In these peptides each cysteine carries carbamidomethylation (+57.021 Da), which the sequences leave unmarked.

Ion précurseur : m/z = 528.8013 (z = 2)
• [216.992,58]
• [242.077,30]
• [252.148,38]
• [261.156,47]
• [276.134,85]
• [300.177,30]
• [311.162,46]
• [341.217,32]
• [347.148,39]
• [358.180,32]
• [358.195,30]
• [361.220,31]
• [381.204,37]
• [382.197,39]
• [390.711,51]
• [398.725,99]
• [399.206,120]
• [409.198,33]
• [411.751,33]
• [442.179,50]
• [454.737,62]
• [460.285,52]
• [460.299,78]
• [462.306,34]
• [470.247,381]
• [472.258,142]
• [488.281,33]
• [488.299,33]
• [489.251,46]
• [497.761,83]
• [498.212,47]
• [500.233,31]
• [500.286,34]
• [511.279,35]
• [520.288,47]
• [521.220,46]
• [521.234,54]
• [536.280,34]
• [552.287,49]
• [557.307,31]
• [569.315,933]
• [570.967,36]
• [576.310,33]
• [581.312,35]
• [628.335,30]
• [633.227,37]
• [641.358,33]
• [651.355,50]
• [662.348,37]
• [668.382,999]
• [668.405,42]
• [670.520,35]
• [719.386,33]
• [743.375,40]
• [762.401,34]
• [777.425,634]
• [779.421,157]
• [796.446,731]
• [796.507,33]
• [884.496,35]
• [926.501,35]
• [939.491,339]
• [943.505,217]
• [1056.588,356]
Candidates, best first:
- IFQVVASHR | 99%
Mods: none
Monoisotopic mass: 1055.5876 Da
Precursor error: +0.4 ppm
Source protein: Anthranilate synthase component 1 (trpE, A0A0H3C9J6)
Residues: 247-255
Neutral mass: 1055.588 Da
Order not shown by the fragments: S7-R9
Matched peaks: b2 = 261.16, internal-FQ = 276.13, a3 = 361.22, y3-H2O = 381.20, y7^2+ = 398.73, y3 = 399.21, y4 = 470.25, y8^2+ = 472.26, b4 = 488.28, p-NH3^2+ = 520.29, y5-NH3 = 552.29, y5 = 569.32, b6-NH3 = 641.36, y6-NH3 = 651.36, y6 = 668.38, y7-NH3 = 779.42, y7 = 796.45, y8-NH3 = 926.50, y8 = 943.51, p = 1056.59

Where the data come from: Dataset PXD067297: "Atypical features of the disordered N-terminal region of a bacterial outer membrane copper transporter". Species sampled: Caulobacter vibrioides NA1000. Recorded for this sample: strain: NA1000; medium: PYE. Protease for the digest: trypsin. Instrument of acquisition: timsTOF Pro.